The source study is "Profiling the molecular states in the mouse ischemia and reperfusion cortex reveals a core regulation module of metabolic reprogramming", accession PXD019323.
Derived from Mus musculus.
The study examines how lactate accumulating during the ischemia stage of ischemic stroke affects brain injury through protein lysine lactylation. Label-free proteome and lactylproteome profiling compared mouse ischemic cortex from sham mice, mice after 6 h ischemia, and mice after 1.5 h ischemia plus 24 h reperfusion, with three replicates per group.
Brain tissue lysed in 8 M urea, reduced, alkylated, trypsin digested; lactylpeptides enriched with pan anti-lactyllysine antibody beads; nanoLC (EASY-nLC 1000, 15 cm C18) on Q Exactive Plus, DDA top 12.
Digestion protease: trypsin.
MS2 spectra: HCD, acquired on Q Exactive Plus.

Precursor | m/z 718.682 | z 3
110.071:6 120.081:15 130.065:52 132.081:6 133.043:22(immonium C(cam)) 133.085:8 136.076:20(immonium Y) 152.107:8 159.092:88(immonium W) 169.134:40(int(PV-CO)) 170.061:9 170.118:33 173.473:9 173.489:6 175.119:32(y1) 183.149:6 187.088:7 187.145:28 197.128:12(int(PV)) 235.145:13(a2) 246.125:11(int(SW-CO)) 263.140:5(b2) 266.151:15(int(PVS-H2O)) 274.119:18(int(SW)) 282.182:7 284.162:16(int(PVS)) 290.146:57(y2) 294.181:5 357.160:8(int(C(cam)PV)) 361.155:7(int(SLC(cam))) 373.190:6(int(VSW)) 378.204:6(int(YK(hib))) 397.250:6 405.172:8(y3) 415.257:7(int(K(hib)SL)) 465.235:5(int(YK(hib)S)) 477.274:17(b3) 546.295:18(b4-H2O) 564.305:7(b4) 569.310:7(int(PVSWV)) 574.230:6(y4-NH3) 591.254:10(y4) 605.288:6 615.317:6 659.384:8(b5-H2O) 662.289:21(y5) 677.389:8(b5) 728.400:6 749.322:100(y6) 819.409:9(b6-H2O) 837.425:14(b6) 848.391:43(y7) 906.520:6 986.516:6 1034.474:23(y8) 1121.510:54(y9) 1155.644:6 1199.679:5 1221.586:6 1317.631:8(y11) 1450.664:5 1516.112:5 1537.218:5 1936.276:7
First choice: VYK(hib)SLC(cam)PVSWVSAWDDR
Certainty: good, 90%
PTMs: hydroxyisobutyrylation on K3 and carbamidomethylation on C6
Molecular formula: C98H144N24O29S
Calculated monoisotopic mass: 2153.0252 Da
Explained intensity: 73%
Backbone bonds with an ion: 14 of 16
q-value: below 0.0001
Protein: Cytochrome c oxidase subunit 6B1 (Cox6b1, P56391)
Protein positions: 60-76
Observed mass: 2153.024 Da